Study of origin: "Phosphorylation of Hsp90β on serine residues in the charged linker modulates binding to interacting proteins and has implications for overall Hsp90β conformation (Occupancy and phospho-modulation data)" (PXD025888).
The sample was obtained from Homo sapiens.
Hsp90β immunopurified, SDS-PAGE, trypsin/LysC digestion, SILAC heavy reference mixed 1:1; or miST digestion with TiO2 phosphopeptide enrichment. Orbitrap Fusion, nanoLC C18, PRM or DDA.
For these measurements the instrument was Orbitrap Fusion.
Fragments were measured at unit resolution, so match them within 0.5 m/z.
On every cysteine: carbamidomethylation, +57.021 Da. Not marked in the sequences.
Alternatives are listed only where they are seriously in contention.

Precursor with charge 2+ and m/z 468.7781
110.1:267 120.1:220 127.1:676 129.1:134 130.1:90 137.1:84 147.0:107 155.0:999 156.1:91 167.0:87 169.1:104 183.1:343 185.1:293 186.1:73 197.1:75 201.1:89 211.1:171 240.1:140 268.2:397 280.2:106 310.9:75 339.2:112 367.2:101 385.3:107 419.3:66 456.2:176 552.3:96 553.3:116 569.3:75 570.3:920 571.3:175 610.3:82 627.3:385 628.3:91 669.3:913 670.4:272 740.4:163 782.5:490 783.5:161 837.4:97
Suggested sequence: GPLVNASLR[Label:13C(6)15N(4)]
Reliability: near certain
Molecular formula: C34[13C]6H71N9[15N]4O12
Monoisotopic mass: 935.5428 Da
Bond coverage: 6 of 8
Organism: Homo sapiens
Order not fixed by the main ion series: G1-P2, S7-L8
Peak annotations:
* 127.1 = a2
* 137.1 = b2-H2O
* 155.0 = b2
* 167.0 = y1-H2O
* 185.1 = y1
* 240.1 = a3
* 268.2 = b3
* 280.2 = y2-H2O
* 339.2 = a4
* 367.2 = b4
* 385.3 = y3
* 456.2 = y4
* 552.3 = b6
* 553.3 = y5-NH3
* 570.3 = y5
* 571.3 = y5 M+1
* 669.3 = y6
* 670.4 = y6 M+1
* 782.5 = y7
* 783.5 = y7 M+1